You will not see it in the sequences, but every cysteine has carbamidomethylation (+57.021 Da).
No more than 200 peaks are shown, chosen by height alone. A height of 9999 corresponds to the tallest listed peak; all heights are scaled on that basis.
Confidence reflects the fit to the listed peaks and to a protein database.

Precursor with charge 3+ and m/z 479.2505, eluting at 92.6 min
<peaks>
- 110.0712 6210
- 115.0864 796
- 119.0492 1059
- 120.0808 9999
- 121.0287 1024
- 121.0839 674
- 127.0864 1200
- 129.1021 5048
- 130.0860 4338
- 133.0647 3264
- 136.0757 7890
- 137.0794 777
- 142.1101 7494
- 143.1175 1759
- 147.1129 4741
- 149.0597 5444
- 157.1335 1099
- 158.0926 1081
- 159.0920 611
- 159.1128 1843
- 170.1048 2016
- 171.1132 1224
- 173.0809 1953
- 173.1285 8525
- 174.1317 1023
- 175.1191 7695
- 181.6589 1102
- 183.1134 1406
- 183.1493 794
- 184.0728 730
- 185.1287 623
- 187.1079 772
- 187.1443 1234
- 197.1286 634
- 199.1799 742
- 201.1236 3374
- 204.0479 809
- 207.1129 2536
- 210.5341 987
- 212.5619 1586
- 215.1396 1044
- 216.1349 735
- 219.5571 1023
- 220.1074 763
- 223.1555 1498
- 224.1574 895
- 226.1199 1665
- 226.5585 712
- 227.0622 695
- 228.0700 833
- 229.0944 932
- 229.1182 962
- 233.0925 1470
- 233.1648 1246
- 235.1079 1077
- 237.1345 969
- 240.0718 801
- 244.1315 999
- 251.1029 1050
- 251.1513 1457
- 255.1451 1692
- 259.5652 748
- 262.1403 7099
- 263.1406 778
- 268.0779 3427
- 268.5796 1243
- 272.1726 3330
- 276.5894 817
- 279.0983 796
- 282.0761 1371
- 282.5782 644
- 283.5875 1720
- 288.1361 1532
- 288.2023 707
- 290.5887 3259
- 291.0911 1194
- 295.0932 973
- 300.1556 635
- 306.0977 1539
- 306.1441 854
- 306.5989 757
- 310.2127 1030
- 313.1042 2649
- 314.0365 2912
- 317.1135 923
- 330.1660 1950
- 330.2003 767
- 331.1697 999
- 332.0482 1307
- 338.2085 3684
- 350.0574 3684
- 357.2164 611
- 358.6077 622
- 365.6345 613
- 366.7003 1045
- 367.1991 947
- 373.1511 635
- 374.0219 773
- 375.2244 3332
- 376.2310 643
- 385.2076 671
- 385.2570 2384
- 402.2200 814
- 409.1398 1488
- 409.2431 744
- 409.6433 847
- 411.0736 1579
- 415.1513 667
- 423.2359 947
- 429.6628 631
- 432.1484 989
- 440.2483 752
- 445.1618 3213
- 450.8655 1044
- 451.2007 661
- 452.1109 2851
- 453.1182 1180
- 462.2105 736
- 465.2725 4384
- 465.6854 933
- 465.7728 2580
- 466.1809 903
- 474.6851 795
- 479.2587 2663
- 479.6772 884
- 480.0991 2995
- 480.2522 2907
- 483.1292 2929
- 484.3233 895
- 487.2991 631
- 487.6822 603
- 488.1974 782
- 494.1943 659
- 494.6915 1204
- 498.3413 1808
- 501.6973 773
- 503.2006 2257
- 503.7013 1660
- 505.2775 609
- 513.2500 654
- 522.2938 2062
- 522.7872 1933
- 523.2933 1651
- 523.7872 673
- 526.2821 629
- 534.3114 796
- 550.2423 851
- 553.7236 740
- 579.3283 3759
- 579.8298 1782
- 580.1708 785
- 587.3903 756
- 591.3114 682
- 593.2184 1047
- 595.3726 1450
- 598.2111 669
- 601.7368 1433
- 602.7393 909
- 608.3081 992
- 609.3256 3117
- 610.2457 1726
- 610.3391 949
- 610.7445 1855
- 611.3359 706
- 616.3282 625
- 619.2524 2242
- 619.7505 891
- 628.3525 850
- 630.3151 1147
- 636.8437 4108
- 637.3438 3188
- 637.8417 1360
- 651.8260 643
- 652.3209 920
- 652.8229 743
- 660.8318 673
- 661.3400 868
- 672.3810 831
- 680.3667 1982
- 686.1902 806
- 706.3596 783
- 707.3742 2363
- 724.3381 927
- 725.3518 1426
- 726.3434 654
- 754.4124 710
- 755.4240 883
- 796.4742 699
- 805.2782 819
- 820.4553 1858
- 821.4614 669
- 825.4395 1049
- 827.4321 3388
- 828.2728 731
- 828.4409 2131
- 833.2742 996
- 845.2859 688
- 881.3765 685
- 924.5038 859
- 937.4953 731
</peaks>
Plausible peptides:
#1 YDLDSAMRPLVR - 90%
Elemental formula: C62H102N18O19S | Mass error: +0.5 ppm | Share of listed intensity explained: 14% | Protein match: 2,3-bisphosphoglycerate-dependent phosphoglycerate mutase (gpmA, P9WIC9) | Species: Mycobacterium tuberculosis | Observed mass: 1434.730 Da
Fragment matches: 136.0757 Y immonium, 137.0794 Y immonium M+1, 158.0926 y1-NH3, 175.1191 y1, 251.1029 a2, 279.0983 b2, 465.2725 y8++, 465.7728 y8++ M+1, 484.3233 y4, 522.7872 y9++, 523.2933 y9++ M+1, 579.3283 y10++, 579.8298 y10++ M+1, 636.8437 y11++, 637.3438 y11++ M+1, 637.8417 y11++ M+2

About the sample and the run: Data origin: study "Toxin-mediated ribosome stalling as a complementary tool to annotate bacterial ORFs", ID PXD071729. Organism of origin: Mycobacterium tuberculosis H37Rv. Proteins were subjected to digestion with trypsin. Recorded on Orbitrap Eclipse.